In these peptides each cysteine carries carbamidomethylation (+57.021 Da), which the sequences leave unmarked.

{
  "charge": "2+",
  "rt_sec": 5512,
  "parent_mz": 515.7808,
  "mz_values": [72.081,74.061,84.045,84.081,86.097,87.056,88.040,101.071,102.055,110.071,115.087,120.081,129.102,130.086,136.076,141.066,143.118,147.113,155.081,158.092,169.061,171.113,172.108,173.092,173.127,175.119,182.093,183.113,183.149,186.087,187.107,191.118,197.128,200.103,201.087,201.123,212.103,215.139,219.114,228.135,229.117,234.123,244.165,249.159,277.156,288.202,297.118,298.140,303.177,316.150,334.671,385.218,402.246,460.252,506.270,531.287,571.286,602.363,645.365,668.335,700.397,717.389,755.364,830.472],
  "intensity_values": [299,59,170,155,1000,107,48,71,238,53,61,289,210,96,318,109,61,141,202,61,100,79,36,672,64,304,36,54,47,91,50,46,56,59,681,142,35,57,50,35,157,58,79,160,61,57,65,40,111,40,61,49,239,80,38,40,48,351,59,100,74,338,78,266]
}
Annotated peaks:
- 72.081: imm V
- 84.045: imm E-H2O
- 86.097: imm L/I
- 88.040: imm D
- 101.071: imm Q
- 102.055: imm E
- 158.092: y1-NH3
- 173.092: a2
- 173.127: SI-CO internal
- 175.119: y1
- 183.113: SI-H2O internal
- 201.087: b2
- 201.123: SI internal
- 228.135: VQ internal
- 229.117: LD internal
- 298.140: LDS-H2O internal
- 303.177: y2
- 316.150: LDS internal
- 385.218: y3-NH3
- 402.246: y3
- 602.363: y5
- 717.389: y6
- 830.472: y7
Top candidate: AELDSIVQR, probability 99%
Modifications: none
Molecular formula: C43H75N13O16
Backbone bonds with an ion: 6 of 8
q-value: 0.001
Measured neutral mass: 1029.547 Da
Order not fixed by the main ion series: A1-E2, S5-I6

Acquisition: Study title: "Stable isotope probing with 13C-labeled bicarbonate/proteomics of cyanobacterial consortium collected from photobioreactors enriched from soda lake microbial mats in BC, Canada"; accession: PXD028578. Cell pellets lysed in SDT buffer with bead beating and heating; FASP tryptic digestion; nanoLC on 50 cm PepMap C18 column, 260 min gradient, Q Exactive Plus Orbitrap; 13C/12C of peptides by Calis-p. Conditions of this sample: organism: cyanobacterial consortium (Candidatus Phormidium alkaliphilum with heterotrophic bacteria); material: cell pellet; treatment: 13C-bicarbonate (2% 13C); setting: stirred photobioreactor, 16:8 h light:dark. Proteins were proteolysed with trypsin. Fragmentation technique: HCD.